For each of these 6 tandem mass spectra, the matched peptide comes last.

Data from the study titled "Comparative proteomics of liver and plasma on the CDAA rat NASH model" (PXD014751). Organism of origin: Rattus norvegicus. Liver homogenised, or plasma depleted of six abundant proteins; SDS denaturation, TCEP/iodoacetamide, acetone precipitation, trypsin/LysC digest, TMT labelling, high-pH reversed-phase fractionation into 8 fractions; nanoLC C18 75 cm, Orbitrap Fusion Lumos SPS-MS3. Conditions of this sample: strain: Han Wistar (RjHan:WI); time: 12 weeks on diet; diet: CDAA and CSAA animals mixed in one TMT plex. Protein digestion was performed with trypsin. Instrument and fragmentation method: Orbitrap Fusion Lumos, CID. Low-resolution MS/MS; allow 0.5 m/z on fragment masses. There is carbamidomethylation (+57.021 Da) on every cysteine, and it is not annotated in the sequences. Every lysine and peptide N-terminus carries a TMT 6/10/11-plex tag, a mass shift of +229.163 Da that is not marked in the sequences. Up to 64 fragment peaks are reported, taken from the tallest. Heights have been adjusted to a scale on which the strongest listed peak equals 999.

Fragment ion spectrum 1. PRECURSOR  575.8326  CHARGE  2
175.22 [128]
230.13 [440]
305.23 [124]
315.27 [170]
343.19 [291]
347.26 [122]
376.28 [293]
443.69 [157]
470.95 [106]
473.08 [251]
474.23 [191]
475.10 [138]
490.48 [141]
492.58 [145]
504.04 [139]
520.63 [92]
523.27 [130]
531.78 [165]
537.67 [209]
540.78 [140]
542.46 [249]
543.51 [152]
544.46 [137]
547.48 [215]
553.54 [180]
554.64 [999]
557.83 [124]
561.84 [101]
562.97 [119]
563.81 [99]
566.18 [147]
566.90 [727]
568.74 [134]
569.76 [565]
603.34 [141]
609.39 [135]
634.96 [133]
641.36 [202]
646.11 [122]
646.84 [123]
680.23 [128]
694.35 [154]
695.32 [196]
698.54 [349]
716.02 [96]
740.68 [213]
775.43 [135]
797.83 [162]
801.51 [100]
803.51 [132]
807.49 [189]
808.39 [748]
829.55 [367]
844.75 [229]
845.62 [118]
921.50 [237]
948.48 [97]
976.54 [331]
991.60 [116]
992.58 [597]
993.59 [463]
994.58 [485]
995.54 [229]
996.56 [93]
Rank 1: LQAVGMFR, confident
Theoretical neutral mass: 1149.6531 Da | Intensity explained: 28% | Bond coverage: 7 of 7 | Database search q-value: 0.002 | Measured neutral mass: 1149.651 Da | Residues whose order the peaks leave open: none
What each peak is:
175.22 [128] [y1]
230.13 [440] [unassigned]
305.23 [124] [y5 2+ or y2-NH3]
315.27 [170] [a1]
343.19 [291] [b1]
347.26 [122] [unassigned]
376.28 [293] [unassigned]
443.69 [157] [unassigned]
470.95 [106] [unassigned]
473.08 [251] [unassigned]
474.23 [191] [unassigned]
475.10 [138] [unassigned]
490.48 [141] [unassigned]
492.58 [145] [unassigned]
504.04 [139] [unassigned]
520.63 [92] [unassigned]
523.27 [130] [unassigned]
531.78 [165] [unassigned]
537.67 [209] [unassigned]
540.78 [140] [unassigned]
542.46 [249] [b3]
543.51 [152] [unassigned]
544.46 [137] [unassigned]
547.48 [215] [unassigned]
553.54 [180] [unassigned]
554.64 [999] [unassigned]
557.83 [124] [unassigned]
561.84 [101] [unassigned]
562.97 [119] [unassigned]
563.81 [99] [unassigned]
566.18 [147] [unassigned]
566.90 [727] [precursor-H2O 2+]
568.74 [134] [unassigned]
569.76 [565] [unassigned]
603.34 [141] [unassigned]
609.39 [135] [y5]
634.96 [133] [unassigned]
641.36 [202] [b4]
646.11 [122] [unassigned]
646.84 [123] [unassigned]
680.23 [128] [y6]
694.35 [154] [unassigned]
695.32 [196] [unassigned]
698.54 [349] [b5]
716.02 [96] [unassigned]
740.68 [213] [unassigned]
775.43 [135] [unassigned]
797.83 [162] [unassigned]
801.51 [100] [unassigned]
803.51 [132] [unassigned]
807.49 [189] [unassigned]
808.39 [748] [y7]
829.55 [367] [b6]
844.75 [229] [unassigned]
845.62 [118] [unassigned]
921.50 [237] [unassigned]
948.48 [97] [unassigned]
976.54 [331] [b7]
991.60 [116] [unassigned]
992.58 [597] [unassigned]
993.59 [463] [unassigned]
994.58 [485] [unassigned]
995.54 [229] [unassigned]
996.56 [93] [unassigned]

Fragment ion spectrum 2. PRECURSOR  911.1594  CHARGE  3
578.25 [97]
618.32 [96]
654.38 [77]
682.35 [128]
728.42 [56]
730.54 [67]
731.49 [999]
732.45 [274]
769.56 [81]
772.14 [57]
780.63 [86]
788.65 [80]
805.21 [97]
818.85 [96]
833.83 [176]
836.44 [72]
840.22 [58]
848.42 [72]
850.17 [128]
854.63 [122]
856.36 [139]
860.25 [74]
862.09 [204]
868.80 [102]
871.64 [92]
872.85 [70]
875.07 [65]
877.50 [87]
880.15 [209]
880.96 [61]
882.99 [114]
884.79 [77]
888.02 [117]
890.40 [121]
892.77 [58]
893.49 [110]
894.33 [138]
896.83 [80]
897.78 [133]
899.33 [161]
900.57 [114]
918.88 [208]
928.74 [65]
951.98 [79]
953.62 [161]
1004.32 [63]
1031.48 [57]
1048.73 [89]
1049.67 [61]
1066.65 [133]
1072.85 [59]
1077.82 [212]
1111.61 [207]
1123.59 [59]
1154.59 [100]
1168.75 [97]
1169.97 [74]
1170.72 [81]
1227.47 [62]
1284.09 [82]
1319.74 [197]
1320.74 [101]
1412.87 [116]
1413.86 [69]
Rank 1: GALFLPPGEGPFPGVIDLFGGAGGLF, probable
Theoretical neutral mass: 2730.4624 Da | Intensity explained: 42% | Bond coverage: 10 of 25 | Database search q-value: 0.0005 | Measured neutral mass: 2730.456 Da | Residues whose order the peaks leave open: G1-F4, P6-E9, P11-F12, P13-V15, D17-L18, G20-L25
What each peak is:
578.25 [97] [y7]
618.32 [96] [b4]
654.38 [77] [unassigned]
682.35 [128] [unassigned]
728.42 [56] [unassigned]
730.54 [67] [unassigned]
731.49 [999] [b5]
732.45 [274] [b5 13C]
769.56 [81] [unassigned]
772.14 [57] [unassigned]
780.63 [86] [unassigned]
788.65 [80] [unassigned]
805.21 [97] [unassigned]
818.85 [96] [unassigned]
833.83 [176] [b15 2+]
836.44 [72] [unassigned]
840.22 [58] [unassigned]
848.42 [72] [unassigned]
850.17 [128] [unassigned]
854.63 [122] [unassigned]
856.36 [139] [unassigned]
860.25 [74] [unassigned]
862.09 [204] [unassigned]
868.80 [102] [unassigned]
871.64 [92] [unassigned]
872.85 [70] [unassigned]
875.07 [65] [unassigned]
877.50 [87] [unassigned]
880.15 [209] [unassigned]
880.96 [61] [unassigned]
882.99 [114] [unassigned]
884.79 [77] [unassigned]
888.02 [117] [unassigned]
890.40 [121] [b16 2+]
892.77 [58] [unassigned]
893.49 [110] [unassigned]
894.33 [138] [unassigned]
896.83 [80] [unassigned]
897.78 [133] [unassigned]
899.33 [161] [unassigned]
900.57 [114] [unassigned]
918.88 [208] [unassigned]
928.74 [65] [unassigned]
951.98 [79] [unassigned]
953.62 [161] [y10]
1004.32 [63] [b18 2+]
1031.48 [57] [unassigned]
1048.73 [89] [unassigned]
1049.67 [61] [unassigned]
1066.65 [133] [y11]
1072.85 [59] [unassigned]
1077.82 [212] [b19 2+]
1111.61 [207] [b9]
1123.59 [59] [unassigned]
1154.59 [100] [unassigned]
1168.75 [97] [b10]
1169.97 [74] [unassigned]
1170.72 [81] [unassigned]
1227.47 [62] [unassigned]
1284.09 [82] [b25 2+]
1319.74 [197] [y14]
1320.74 [101] [y14 13C]
1412.87 [116] [b12]
1413.86 [69] [b12 13C]

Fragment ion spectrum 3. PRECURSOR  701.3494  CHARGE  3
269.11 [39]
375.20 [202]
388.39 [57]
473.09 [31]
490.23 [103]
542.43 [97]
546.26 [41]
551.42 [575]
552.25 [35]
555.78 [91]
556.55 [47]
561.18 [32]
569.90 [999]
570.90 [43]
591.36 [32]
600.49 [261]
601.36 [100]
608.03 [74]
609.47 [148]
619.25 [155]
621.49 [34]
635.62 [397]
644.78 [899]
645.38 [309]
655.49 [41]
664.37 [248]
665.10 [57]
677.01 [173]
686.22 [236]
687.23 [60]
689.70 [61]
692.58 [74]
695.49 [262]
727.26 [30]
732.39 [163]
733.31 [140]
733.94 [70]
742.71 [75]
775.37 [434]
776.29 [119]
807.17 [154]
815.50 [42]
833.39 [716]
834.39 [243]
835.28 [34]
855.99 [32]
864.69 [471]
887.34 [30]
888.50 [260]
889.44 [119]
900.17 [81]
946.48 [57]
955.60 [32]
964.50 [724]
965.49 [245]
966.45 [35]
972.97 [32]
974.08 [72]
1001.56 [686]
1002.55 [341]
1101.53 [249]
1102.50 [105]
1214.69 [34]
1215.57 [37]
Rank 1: TSQNDLLHMTLEDAER, confident
Theoretical neutral mass: 2101.0313 Da | Intensity explained: 73% | Bond coverage: 11 of 15 | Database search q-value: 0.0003 | Measured neutral mass: 2101.026 Da | Residues whose order the peaks leave open: T1-Q3, N4-D5, E15-R16
What each peak is:
269.11 [39] [unassigned]
375.20 [202] [y3]
388.39 [57] [unassigned]
473.09 [31] [unassigned]
490.23 [103] [y4]
542.43 [97] [y9-H2O 2+]
546.26 [41] [b3]
551.42 [575] [y9 2+]
552.25 [35] [unassigned]
555.78 [91] [unassigned]
556.55 [47] [unassigned]
561.18 [32] [unassigned]
569.90 [999] [b8 2+]
570.90 [43] [unassigned]
591.36 [32] [unassigned]
600.49 [261] [unassigned]
601.36 [100] [unassigned]
608.03 [74] [y10 2+]
609.47 [148] [unassigned]
619.25 [155] [y5]
621.49 [34] [unassigned]
635.62 [397] [b9 2+]
644.78 [899] [unassigned]
645.38 [309] [unassigned]
655.49 [41] [y11-H2O 2+]
664.37 [248] [y11 2+]
665.10 [57] [unassigned]
677.01 [173] [b10-H2O 2+]
686.22 [236] [b10 2+]
687.23 [60] [unassigned]
689.70 [61] [unassigned]
692.58 [74] [unassigned]
695.49 [262] [precursor-H2O 3+]
727.26 [30] [unassigned]
732.39 [163] [y6]
733.31 [140] [unassigned]
733.94 [70] [unassigned]
742.71 [75] [unassigned]
775.37 [434] [b5]
776.29 [119] [b5 13C]
807.17 [154] [b12 2+]
815.50 [42] [y7-H2O]
833.39 [716] [y7]
834.39 [243] [y7 13C]
835.28 [34] [unassigned]
855.99 [32] [unassigned]
864.69 [471] [b13 2+]
887.34 [30] [unassigned]
888.50 [260] [b6]
889.44 [119] [b6 13C]
900.17 [81] [b14 2+]
946.48 [57] [y8-H2O]
955.60 [32] [b15-H2O 2+]
964.50 [724] [y8 or b15 2+]
965.49 [245] [unassigned]
966.45 [35] [unassigned]
972.97 [32] [unassigned]
974.08 [72] [unassigned]
1001.56 [686] [b7]
1002.55 [341] [b7 13C]
1101.53 [249] [y9]
1102.50 [105] [y9 13C]
1214.69 [34] [y10]
1215.57 [37] [unassigned]

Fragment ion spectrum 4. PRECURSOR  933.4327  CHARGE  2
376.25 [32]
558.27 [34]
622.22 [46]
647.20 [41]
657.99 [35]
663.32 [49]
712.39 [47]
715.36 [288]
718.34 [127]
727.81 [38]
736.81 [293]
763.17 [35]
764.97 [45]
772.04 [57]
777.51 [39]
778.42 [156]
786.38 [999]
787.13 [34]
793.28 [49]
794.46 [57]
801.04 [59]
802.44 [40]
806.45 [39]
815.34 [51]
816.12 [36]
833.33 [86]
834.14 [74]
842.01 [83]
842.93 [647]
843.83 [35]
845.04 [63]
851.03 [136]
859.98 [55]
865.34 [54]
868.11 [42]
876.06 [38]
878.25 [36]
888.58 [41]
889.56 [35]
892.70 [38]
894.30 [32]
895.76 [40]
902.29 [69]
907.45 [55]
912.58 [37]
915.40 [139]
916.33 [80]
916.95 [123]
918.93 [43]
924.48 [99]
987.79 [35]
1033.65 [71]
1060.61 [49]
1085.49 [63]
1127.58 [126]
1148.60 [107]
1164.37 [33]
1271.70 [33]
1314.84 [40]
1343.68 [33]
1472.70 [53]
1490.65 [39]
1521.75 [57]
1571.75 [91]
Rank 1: NDYGVSDFSEEVLY, probable
Theoretical neutral mass: 1864.8570 Da | Intensity explained: 12% | Bond coverage: 7 of 13 | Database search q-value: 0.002 | Measured neutral mass: 1864.851 Da | Residues whose order the peaks leave open: N1-Y3, G4-V5, D7-F8, S9-E10, L13-Y14
What each peak is:
376.25 [32] [y3-H2O]
558.27 [34] [unassigned]
622.22 [46] [b3]
647.20 [41] [unassigned]
657.99 [35] [unassigned]
663.32 [49] [unassigned]
712.39 [47] [unassigned]
715.36 [288] [unassigned]
718.34 [127] [unassigned]
727.81 [38] [unassigned]
736.81 [293] [unassigned]
763.17 [35] [unassigned]
764.97 [45] [unassigned]
772.04 [57] [unassigned]
777.51 [39] [unassigned]
778.42 [156] [b5]
786.38 [999] [unassigned]
787.13 [34] [unassigned]
793.28 [49] [unassigned]
794.46 [57] [unassigned]
801.04 [59] [unassigned]
802.44 [40] [unassigned]
806.45 [39] [unassigned]
815.34 [51] [unassigned]
816.12 [36] [unassigned]
833.33 [86] [unassigned]
834.14 [74] [unassigned]
842.01 [83] [unassigned]
842.93 [647] [unassigned]
843.83 [35] [unassigned]
845.04 [63] [unassigned]
851.03 [136] [unassigned]
859.98 [55] [unassigned]
865.34 [54] [b6]
868.11 [42] [unassigned]
876.06 [38] [unassigned]
878.25 [36] [unassigned]
888.58 [41] [unassigned]
889.56 [35] [unassigned]
892.70 [38] [unassigned]
894.30 [32] [unassigned]
895.76 [40] [unassigned]
902.29 [69] [unassigned]
907.45 [55] [unassigned]
912.58 [37] [unassigned]
915.40 [139] [unassigned]
916.33 [80] [unassigned]
916.95 [123] [unassigned]
918.93 [43] [unassigned]
924.48 [99] [precursor-H2O 2+]
987.79 [35] [unassigned]
1033.65 [71] [unassigned]
1060.61 [49] [unassigned]
1085.49 [63] [unassigned]
1127.58 [126] [b8]
1148.60 [107] [unassigned]
1164.37 [33] [unassigned]
1271.70 [33] [unassigned]
1314.84 [40] [unassigned]
1343.68 [33] [b10]
1472.70 [53] [b11]
1490.65 [39] [unassigned]
1521.75 [57] [unassigned]
1571.75 [91] [b12]

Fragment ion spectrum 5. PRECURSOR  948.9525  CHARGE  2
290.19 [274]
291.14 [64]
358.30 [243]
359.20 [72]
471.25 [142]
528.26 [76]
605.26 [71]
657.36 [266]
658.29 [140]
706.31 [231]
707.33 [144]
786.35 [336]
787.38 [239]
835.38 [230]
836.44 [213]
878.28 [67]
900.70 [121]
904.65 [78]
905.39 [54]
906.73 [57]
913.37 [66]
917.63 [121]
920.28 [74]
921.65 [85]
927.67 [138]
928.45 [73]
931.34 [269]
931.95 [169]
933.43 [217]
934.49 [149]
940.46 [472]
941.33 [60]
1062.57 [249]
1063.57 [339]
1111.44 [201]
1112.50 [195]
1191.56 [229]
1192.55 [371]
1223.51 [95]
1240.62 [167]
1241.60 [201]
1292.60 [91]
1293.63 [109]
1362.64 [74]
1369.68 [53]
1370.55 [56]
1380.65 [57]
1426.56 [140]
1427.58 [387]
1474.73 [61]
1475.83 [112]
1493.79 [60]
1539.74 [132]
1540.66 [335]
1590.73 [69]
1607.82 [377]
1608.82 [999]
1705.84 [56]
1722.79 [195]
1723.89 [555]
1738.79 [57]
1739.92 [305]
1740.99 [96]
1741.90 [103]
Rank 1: QLGEEFEETSIDDR, confident
Theoretical neutral mass: 1895.8952 Da | Intensity explained: 41% | Bond coverage: 11 of 13 | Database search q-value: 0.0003 | Measured neutral mass: 1895.890 Da | Residues whose order the peaks leave open: S10-D12
What each peak is:
290.19 [274] [y2]
291.14 [64] [unassigned]
358.30 [243] [b1]
359.20 [72] [b1 13C]
471.25 [142] [b2]
528.26 [76] [b3]
605.26 [71] [y5]
657.36 [266] [b4]
658.29 [140] [b4 13C]
706.31 [231] [y6]
707.33 [144] [unassigned]
786.35 [336] [b5]
787.38 [239] [unassigned]
835.38 [230] [y7]
836.44 [213] [unassigned]
878.28 [67] [unassigned]
900.70 [121] [unassigned]
904.65 [78] [unassigned]
905.39 [54] [a6]
906.73 [57] [unassigned]
913.37 [66] [unassigned]
917.63 [121] [unassigned]
920.28 [74] [unassigned]
921.65 [85] [unassigned]
927.67 [138] [unassigned]
928.45 [73] [unassigned]
931.34 [269] [unassigned]
931.95 [169] [unassigned]
933.43 [217] [b6]
934.49 [149] [b6 13C]
940.46 [472] [unassigned]
941.33 [60] [unassigned]
1062.57 [249] [b7]
1063.57 [339] [unassigned]
1111.44 [201] [y9]
1112.50 [195] [unassigned]
1191.56 [229] [b8]
1192.55 [371] [unassigned]
1223.51 [95] [y10-NH3]
1240.62 [167] [y10]
1241.60 [201] [unassigned]
1292.60 [91] [b9]
1293.63 [109] [unassigned]
1362.64 [74] [b10-NH3]
1369.68 [53] [y11]
1370.55 [56] [y11 13C]
1380.65 [57] [unassigned]
1426.56 [140] [y12]
1427.58 [387] [unassigned]
1474.73 [61] [b11-H2O]
1475.83 [112] [unassigned]
1493.79 [60] [unassigned]
1539.74 [132] [y13]
1540.66 [335] [unassigned]
1590.73 [69] [b12-NH3]
1607.82 [377] [b12]
1608.82 [999] [unassigned]
1705.84 [56] [b13-NH3]
1722.79 [195] [b13]
1723.89 [555] [unassigned]
1738.79 [57] [unassigned]
1739.92 [305] [unassigned]
1740.99 [96] [unassigned]
1741.90 [103] [unassigned]

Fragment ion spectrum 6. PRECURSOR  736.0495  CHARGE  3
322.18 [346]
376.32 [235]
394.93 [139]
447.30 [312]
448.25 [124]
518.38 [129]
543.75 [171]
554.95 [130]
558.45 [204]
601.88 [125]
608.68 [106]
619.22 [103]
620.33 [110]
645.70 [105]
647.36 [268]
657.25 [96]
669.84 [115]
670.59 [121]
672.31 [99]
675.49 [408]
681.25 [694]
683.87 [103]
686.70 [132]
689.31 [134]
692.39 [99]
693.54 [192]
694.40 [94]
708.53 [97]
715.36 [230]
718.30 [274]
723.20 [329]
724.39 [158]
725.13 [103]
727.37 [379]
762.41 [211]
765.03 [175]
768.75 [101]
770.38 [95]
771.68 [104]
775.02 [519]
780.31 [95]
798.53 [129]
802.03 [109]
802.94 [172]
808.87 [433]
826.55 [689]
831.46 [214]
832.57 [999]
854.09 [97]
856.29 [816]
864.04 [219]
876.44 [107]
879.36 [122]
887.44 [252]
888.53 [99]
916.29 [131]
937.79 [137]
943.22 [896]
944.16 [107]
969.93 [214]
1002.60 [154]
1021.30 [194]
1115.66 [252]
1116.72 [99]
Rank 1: VTCVVVDISQNDPEVRF, probable
Theoretical neutral mass: 2205.1303 Da | Intensity explained: 29% | Bond coverage: 11 of 16 | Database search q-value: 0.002 | Measured neutral mass: 2205.127 Da | Residues whose order the peaks leave open: V1-C3, P13-V15
What each peak is:
322.18 [346] [y2]
376.32 [235] [unassigned]
394.93 [139] [unassigned]
447.30 [312] [unassigned]
448.25 [124] [unassigned]
518.38 [129] [unassigned]
543.75 [171] [unassigned]
554.95 [130] [unassigned]
558.45 [204] [b8 2+]
601.88 [125] [b9 2+]
608.68 [106] [unassigned]
619.22 [103] [unassigned]
620.33 [110] [unassigned]
645.70 [105] [unassigned]
647.36 [268] [y5]
657.25 [96] [unassigned]
669.84 [115] [unassigned]
670.59 [121] [unassigned]
672.31 [99] [unassigned]
675.49 [408] [unassigned]
681.25 [694] [unassigned]
683.87 [103] [unassigned]
686.70 [132] [unassigned]
689.31 [134] [b4]
692.39 [99] [unassigned]
693.54 [192] [unassigned]
694.40 [94] [unassigned]
708.53 [97] [unassigned]
715.36 [230] [unassigned]
718.30 [274] [unassigned]
723.20 [329] [b11 2+]
724.39 [158] [unassigned]
725.13 [103] [unassigned]
727.37 [379] [unassigned]
762.41 [211] [y6]
765.03 [175] [unassigned]
768.75 [101] [unassigned]
770.38 [95] [unassigned]
771.68 [104] [unassigned]
775.02 [519] [unassigned]
780.31 [95] [b12 2+]
798.53 [129] [unassigned]
802.03 [109] [unassigned]
802.94 [172] [unassigned]
808.87 [433] [y14 2+]
826.55 [689] [unassigned]
831.46 [214] [unassigned]
832.57 [999] [unassigned]
854.09 [97] [unassigned]
856.29 [816] [unassigned]
864.04 [219] [unassigned]
876.44 [107] [y7]
879.36 [122] [unassigned]
887.44 [252] [b6]
888.53 [99] [b6 13C]
916.29 [131] [unassigned]
937.79 [137] [unassigned]
943.22 [896] [b15 2+]
944.16 [107] [unassigned]
969.93 [214] [unassigned]
1002.60 [154] [b7]
1021.30 [194] [b16 2+]
1115.66 [252] [b8]
1116.72 [99] [b8 13C]